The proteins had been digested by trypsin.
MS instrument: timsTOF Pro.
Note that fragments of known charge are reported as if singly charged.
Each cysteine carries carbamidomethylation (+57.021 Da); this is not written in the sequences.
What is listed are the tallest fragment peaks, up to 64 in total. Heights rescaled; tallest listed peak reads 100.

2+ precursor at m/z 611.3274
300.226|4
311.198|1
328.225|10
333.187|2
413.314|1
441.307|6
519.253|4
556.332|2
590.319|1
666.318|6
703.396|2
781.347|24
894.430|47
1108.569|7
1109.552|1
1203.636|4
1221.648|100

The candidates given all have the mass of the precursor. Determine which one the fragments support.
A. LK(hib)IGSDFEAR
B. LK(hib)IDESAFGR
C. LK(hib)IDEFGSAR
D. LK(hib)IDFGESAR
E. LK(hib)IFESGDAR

LK(hib)IDFGESAR, choice D. The b and y ion matches total 5 for A, 7 for B, 8 for C, 10 for D and 5 for E.

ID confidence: 90%
What each peak is:
m/z 1221.648: prec
m/z 894.430: y8
m/z 781.347: y7
m/z 328.225: b2
m/z 1108.569: y9
m/z 666.318: y6
m/z 441.307: b3
m/z 519.253: y5
m/z 300.226: a2
m/z 333.187: y3
m/z 556.332: b4
m/z 703.396: b5
m/z 311.198: b2-17
m/z 590.319: int K(hib)IDF
m/z 413.314: a3